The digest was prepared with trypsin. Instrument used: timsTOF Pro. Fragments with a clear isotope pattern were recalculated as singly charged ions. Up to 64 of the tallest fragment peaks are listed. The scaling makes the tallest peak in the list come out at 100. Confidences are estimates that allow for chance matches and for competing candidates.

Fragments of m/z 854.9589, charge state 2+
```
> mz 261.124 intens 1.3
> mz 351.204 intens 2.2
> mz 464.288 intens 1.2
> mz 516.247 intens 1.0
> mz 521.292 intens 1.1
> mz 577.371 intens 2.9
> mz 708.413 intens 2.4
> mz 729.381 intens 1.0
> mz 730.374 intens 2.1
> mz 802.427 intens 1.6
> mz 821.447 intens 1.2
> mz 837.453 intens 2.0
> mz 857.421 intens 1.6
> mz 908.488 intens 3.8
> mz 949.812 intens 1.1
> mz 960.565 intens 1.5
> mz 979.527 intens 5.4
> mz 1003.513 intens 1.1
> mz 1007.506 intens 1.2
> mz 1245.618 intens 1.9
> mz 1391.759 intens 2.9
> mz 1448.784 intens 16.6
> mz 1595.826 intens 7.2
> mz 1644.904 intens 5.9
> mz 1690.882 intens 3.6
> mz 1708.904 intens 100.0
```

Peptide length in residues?
15 residues.

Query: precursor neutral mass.
Applying (m/z − 1.00728) × 2 yields 1707.903 Da.

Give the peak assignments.
ion	m/z
y3 +FGK	351.204
y4 +L	464.288
y5 +L	577.371
y6 +M	708.413
y7 +E	837.453
y8 +A	908.488
y9 +A	979.527
y12 +PTK[hydroxyisobutyryl]	1391.759
y13 +G	1448.784
y14 +M[Oxidation]	1595.826
b2 +IM[Oxidation]	261.124
b5 +GPT	516.247
b6 +K[hydroxyisobutyryl]	730.374
b11	1245.618
precursor	1708.904

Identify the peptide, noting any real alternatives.
IM[Oxidation]GPTK[hydroxyisobutyryl]AAEMLLFGK (highly likely)

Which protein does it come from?
Enoyl-CoA delta isomerase 3, peroxisomal (Eci3, Q78JN3), residues 211 to 225.